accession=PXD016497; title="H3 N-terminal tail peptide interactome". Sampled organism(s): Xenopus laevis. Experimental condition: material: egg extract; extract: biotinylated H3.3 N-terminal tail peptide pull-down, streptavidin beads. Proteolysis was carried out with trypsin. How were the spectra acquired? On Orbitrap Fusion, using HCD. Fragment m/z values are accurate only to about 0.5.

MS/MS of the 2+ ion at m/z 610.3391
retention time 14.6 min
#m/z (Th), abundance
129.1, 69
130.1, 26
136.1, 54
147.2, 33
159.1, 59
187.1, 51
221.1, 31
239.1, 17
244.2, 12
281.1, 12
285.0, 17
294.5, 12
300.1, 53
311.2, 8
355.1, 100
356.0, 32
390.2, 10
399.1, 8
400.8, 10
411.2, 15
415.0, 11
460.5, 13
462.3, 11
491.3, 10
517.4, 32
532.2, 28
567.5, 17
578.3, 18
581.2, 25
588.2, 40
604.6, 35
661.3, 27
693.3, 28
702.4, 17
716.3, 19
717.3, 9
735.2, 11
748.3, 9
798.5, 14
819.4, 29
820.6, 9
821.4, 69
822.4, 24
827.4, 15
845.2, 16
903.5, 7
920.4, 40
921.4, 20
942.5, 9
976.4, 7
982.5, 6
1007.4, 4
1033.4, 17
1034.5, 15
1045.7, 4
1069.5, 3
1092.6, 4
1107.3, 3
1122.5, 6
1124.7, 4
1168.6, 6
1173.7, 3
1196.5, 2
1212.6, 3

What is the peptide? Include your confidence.
1. SVLVKDTQAMK	confident, 99%

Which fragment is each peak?
129.1 = y1-H2O | 147.2 = y1 | 159.1 = a2 | 187.1 = b2 | 300.1 = b3 | 399.1 = b4 | 411.2 = y7++ | 517.4 = y9++ | 578.3 = y5 | 693.3 = y6 | 821.4 = y7 | 822.4 = y7 13C | 903.5 = y8-NH3 | 920.4 = y8 | 921.4 = y8 13C | 942.5 = b9 | 1033.4 = y9 | 1045.7 = a10